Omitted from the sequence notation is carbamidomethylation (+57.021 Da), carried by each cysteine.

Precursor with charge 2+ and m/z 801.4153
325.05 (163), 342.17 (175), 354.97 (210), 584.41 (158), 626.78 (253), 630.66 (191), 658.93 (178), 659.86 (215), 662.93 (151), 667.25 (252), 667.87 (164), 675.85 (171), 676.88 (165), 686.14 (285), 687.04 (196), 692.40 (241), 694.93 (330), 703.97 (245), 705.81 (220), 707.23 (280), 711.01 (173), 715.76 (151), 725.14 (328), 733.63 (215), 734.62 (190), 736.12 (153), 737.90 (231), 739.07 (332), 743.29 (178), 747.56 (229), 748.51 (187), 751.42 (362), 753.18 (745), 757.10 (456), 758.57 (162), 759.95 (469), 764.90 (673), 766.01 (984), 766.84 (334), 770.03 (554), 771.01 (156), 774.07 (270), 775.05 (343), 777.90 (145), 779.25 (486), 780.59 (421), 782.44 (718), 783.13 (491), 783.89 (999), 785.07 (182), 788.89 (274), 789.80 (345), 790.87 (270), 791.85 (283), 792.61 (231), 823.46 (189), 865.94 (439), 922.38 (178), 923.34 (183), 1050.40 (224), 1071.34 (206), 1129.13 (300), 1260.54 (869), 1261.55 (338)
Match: VNQPIQVYELDQR (high)
Calculated monoisotopic mass: 1600.8209 Da; Error: -3.0 ppm; Matched intensity: 15%; Bonds covered: 5 of 12; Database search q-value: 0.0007; Precursor neutral mass: 1600.816 Da; Order taken from the database: V1-N2, P4-I5, Y8-R13
Peak assignments:
325.05,b3-NH3+
342.17,b3+
694.93,y11++
779.25,b7+
823.46,y6+
922.38,y7+
1050.40,y8+
1260.54,y10+
1261.55,y10+ M+1

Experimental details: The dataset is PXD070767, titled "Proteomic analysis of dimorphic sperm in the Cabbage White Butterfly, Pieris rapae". Taxon: Pieris rapae rapae. Experimental condition: health: wild-caught adult male. Digestion enzyme: trypsin. Acquired on Orbitrap Fusion Lumos with CID. MS2 resolution: low (0.5 m/z tolerance).